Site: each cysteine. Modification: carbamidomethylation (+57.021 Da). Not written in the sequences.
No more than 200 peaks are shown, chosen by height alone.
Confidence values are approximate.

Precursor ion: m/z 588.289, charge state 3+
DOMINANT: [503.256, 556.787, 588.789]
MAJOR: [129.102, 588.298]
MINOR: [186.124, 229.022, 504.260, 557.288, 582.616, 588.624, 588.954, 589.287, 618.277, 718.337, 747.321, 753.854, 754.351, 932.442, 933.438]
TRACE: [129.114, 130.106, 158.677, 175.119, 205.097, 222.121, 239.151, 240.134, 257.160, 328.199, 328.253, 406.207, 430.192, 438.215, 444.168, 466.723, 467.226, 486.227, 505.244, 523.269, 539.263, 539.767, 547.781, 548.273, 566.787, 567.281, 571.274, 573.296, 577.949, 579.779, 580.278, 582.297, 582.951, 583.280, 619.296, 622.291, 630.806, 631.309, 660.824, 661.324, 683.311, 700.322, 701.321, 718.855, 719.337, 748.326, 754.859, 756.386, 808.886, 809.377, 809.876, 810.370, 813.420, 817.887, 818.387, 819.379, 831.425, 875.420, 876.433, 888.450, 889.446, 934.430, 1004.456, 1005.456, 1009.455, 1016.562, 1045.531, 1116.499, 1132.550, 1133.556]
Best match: KQADSTSIGKEDPGSSR
Reliability: 99%
Explained intensity: 49%; Backbone bonds with an ion: 13 of 16; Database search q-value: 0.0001; Source protein: G protein-regulated inducer of neurite outgrowth 1 (GPRIN1, Q7Z2K8); Taxon: Homo sapiens; Stretches of unproven order: S5-T6, G14-S16
Fragment assignments:
129.11	imm(R)
175.12	y1
186.12	internal GK
239.15	b2-18
240.13	b2-17
257.16	b2
328.20	b3
406.21	y4
430.19	internal GKED
438.22	y8^2
466.72	y9^2
467.23	y9^2 isotope
486.23	y5-17
503.26	y5
504.26	y5 isotope
523.27	y10^2
566.79	y11^2
573.30	b11^2
582.30	prec-18^3
582.62	prec-17^3
582.95	prec-17^3 isotope
583.28	prec-17^3 2nd isotope
618.28	y6
622.29	b12-17^2
630.81	b12^2
631.31	b6
660.82	y13^2
661.32	y13^2 isotope
700.32	b7-18
701.32	b7-18 isotope
718.34	b7
719.34	b7 isotope
747.32	y7
748.33	y7 isotope
753.85	y15^2
754.35	y15^2 isotope
754.86	y15^2 2nd isotope
808.89	y16-18^2
809.38	y16-17^2
809.88	y16-17^2 isotope
813.42	b8-18
817.89	y16^2
818.39	y16^2 isotope
831.43	b8
875.42	y8
888.45	b9
889.45	b9 isotope
932.44	y9
933.44	y9 isotope
1045.53	y10
1132.55	y11
1133.56	y11 isotope

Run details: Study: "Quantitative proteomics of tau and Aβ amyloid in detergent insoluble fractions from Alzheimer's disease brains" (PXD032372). Sample origin: Homo sapiens. Recorded for this sample: material: frontal cortex; clinical group: Alzheimer's disease. Digestion was done with Lys-N. Run on Orbitrap Eclipse, fragmented with HCD.